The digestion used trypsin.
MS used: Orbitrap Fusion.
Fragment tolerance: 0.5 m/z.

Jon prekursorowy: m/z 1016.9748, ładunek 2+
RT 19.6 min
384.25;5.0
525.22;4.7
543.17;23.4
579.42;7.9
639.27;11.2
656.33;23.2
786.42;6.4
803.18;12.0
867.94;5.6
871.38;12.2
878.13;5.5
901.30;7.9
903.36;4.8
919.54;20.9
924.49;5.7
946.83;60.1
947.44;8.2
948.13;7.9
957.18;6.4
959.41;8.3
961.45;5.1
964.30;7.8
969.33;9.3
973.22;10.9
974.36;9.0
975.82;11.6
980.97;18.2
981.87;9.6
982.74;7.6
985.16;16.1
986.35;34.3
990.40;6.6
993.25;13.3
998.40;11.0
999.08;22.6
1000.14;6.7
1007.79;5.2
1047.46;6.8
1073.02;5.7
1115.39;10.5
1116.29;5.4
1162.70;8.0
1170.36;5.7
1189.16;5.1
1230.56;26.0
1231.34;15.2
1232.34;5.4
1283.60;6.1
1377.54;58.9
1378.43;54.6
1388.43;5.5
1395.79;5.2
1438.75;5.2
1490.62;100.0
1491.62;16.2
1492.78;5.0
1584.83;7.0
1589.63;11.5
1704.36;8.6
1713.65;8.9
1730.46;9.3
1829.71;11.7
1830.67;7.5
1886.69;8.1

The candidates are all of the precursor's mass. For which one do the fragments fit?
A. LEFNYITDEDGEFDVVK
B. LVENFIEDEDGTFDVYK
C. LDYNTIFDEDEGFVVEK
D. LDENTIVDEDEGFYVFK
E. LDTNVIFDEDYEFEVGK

Candidate E, LDTNVIFDEDYEFEVGK. b and y ions matched: 1 for A, 2 for B, 3 for C, 2 for D and 17 for E.

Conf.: confident, 99%
Labelled peaks:
ion	m/z
y5	579.42
y7 +YE	871.38
y8 +D	986.35
y9 +E	1115.39
y10 +D	1230.56
y11 +F	1377.54
y12 +I	1490.62
y13 +V	1589.63
y15^2 +TN	903.36
b5	543.17
b6 +I	656.33
b7 +F	803.18
b9 +DE	1047.46
b15	1829.71
b16 +G	1886.69
y8-NH3	969.33
b5-H2O	525.22
b6-NH3	639.27
b8-NH3	901.30
b14-NH3	1713.65
precursor-H2O^2	1007.79
y9+i	1116.29
y11+i	1378.43
y12+i	1491.62
b15+i	1830.67